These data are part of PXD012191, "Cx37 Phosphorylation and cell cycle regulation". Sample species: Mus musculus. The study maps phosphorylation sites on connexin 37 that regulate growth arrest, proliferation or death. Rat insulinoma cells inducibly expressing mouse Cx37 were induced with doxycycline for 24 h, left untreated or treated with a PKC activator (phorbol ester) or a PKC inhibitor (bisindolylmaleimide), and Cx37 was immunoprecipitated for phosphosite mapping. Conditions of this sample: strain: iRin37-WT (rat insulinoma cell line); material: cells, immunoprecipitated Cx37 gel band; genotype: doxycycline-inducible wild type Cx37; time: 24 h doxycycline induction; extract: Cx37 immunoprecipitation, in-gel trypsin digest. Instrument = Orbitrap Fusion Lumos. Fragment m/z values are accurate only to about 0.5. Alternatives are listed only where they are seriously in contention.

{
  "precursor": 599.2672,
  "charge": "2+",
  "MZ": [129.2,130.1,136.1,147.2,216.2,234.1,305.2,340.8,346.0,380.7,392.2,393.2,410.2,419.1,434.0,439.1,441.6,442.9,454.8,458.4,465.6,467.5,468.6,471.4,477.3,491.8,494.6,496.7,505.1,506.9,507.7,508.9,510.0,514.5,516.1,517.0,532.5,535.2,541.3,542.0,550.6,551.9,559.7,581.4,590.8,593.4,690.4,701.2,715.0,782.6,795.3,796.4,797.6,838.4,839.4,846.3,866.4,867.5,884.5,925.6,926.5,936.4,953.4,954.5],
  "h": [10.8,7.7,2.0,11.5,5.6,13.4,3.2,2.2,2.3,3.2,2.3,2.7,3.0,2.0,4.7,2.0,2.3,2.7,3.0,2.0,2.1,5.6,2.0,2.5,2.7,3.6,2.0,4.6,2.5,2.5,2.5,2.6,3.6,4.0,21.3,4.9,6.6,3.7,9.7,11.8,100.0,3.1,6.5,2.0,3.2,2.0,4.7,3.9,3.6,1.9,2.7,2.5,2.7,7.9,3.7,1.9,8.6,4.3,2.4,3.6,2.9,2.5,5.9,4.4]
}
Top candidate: S[+79.9663]PSRPNSSASK
Confidence: 0.95
Other contenders: -
Calculated mass: 1196.5187 Da | Share of listed intensity explained: 54% | Bond coverage: 6 of 10 | Protein: Gap junction alpha-4 protein (Gja4, P28235) | Residues: 319-329 | Taxon: Mus musculus
Labelled peaks: 147.2 -> y1, 234.1 -> y2, 305.2 -> y3, 392.2 -> y4, 690.4 -> y7, 516.1 -> y10(2+), 129.2 -> y1-18, 216.2 -> y2-18, 410.2 -> b4-98, 795.3 -> b8-98, 866.4 -> b9-98, 953.4 -> b10-98, 550.6 -> precursor-98(2+), 867.5 -> b9-98 13C, 954.5 -> b10-98 13C